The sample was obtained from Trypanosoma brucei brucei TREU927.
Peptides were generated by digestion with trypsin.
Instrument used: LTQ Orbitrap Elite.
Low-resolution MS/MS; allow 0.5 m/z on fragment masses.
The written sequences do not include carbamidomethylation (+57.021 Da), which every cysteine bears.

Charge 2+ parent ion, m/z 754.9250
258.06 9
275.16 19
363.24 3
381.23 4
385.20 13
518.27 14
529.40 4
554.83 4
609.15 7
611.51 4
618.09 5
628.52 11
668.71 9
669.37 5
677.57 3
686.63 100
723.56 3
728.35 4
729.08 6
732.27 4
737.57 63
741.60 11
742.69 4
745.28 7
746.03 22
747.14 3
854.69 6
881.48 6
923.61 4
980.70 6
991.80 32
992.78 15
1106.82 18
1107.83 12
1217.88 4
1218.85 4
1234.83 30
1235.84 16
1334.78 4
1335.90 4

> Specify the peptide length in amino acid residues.
It has 12 residues.

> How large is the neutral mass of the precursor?
1507.835 Da. Working: subtract the proton mass 1.00728 from the m/z, then multiply by 2.

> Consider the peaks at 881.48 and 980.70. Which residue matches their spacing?
The separation is 99.22, consistent with valine (V) at residue mass 99.07.

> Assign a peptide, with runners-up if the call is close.
1. HHQDHLLVQLIR: 99%

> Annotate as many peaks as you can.
529.40: y4
628.52: y5
741.60: y6
854.69: y7
991.80: y8
1106.82: y9
1234.83: y10
618.09: y10 2+
686.63: y11 2+
275.16: b2
518.27: b4
881.48: b7
980.70: b8
1334.78: b11
611.51: y5-NH3
723.56: y6-H2O
1217.88: y10-NH3
609.15: y10-H2O 2+
677.57: y11-H2O 2+
385.20: b3-H2O
746.03: prec-H2O 2+
742.69: y6 M+1
992.78: y8 M+1
1107.83: y9 M+1
1235.84: y10 M+1
1335.90: b11 M+1

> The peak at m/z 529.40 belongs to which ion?
The ion observed at m/z 529.40 is y4. It represents the last 4 residues (QLIR), charge 1+.